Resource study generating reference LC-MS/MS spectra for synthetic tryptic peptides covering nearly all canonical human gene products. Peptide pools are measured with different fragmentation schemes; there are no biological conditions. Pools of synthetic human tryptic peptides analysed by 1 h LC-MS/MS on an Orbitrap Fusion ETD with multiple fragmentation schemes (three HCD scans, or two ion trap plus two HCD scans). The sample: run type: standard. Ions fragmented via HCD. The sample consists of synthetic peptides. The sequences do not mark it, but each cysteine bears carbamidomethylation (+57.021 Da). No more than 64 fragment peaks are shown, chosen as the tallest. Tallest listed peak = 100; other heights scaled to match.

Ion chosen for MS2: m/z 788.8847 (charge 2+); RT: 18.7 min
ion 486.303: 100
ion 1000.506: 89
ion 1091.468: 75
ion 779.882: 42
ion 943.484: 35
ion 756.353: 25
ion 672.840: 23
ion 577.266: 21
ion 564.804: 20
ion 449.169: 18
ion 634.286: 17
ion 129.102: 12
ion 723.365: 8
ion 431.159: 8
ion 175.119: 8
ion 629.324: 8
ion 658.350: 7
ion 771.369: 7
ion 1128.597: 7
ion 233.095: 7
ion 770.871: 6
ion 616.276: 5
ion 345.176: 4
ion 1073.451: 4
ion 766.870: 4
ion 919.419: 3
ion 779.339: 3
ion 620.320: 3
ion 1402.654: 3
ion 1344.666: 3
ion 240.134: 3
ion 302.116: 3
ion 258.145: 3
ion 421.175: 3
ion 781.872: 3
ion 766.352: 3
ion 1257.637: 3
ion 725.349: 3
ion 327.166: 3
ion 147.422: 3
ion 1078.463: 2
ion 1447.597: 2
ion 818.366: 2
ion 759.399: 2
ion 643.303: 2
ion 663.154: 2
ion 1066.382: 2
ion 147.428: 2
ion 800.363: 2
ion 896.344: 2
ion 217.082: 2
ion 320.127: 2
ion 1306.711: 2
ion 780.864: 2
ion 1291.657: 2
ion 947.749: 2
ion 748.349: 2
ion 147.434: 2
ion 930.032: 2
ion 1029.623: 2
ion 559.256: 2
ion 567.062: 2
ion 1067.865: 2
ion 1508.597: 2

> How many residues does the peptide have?
A total of 15 residues.

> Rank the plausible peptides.
MTSEKGPSTGDPTLR
How sure: almost certain, 99%

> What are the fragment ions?
| m/z | ion |
|---|---|
| 175.119 | y1 |
| 486.303 | y4 |
| 658.350 | y6 |
| 759.399 | y7 |
| 943.484 | y9 |
| 1000.506 | y10 |
| 1128.597 | y11 |
| 564.804 | y11++ |
| 1257.637 | y12 |
| 629.324 | y12++ |
| 1344.666 | y13 |
| 672.840 | y13++ |
| 723.365 | y14++ |
| 233.095 | b2 |
| 320.127 | b3 |
| 449.169 | b4 |
| 577.266 | b5 |
| 634.286 | b6 |
| 818.366 | b8 |
| 919.419 | b9 |
| 1091.468 | b11 |
| 1402.654 | b14 |
| 620.320 | y12-H2O++ |
| 302.116 | b3-H2O |
| 431.159 | b4-H2O |
| 559.256 | b5-H2O |
| 616.276 | b6-H2O |
| 800.363 | b8-H2O |
| 1073.451 | b11-H2O |
| 421.175 | a4 |
| 779.882 | p-H2O++ |
| 217.082 | SE internal |
| 240.134 | EK-H2O internal |
| 258.145 | EK internal |
| 327.166 | SEK-H2O internal |
| 345.176 | SEK internal |

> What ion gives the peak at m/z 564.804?
The signal at m/z 564.804 corresponds to y11++, namely the last 11 residues (KGPSTGDPTLR), charge 2+.